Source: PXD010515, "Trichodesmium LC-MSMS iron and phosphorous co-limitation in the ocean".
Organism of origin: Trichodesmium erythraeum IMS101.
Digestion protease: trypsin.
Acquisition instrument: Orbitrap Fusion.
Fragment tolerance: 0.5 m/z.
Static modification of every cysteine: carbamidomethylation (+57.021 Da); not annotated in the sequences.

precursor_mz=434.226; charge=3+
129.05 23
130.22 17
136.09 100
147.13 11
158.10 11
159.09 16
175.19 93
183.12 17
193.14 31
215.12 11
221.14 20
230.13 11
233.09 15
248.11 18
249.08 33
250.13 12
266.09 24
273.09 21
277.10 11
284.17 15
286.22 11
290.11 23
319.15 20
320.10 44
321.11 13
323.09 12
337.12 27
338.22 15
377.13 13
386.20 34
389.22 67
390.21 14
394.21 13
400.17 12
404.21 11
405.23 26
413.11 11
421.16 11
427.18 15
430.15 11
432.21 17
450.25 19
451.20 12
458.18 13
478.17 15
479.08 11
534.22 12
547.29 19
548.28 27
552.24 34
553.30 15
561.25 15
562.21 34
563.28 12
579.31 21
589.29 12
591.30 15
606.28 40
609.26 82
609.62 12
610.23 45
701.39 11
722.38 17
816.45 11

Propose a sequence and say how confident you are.
QHAIELGYVDR
Estimated confidence: 99%

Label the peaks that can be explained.
136.09 [imm(Y)] | 175.19 [y1] | 609.26 [y5] | 389.22 [y3] | 320.10 [b3-NH3] | 552.24 [y4] | 249.08 [b2-NH3] | 337.12 [b3] | 266.09 [b2] | 290.11 [y2] | 579.31 [b5] | 273.09 [y2-NH3] | 319.15 [b3-H2O] | 450.25 [b4] | 248.11 [b2-H2O] | 432.21 [b4-H2O] | 722.38 [y6] | 553.30 [y4 iso1] | 561.25 [b5-H2O] | 390.21 [y3 iso1] | 534.22 [y4-H2O] | 158.10 [y1-NH3]

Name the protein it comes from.
Glycosyltransferase-like (Tery_0631, Q118K1), residues 260 to 270.

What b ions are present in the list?
b2, b3, b4 and b5.

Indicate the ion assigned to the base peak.
m/z 136.09 is identified as imm(Y), representing the immonium ion of tyrosine.

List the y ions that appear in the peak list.
y1, y2, y3, y4, y5 and y6.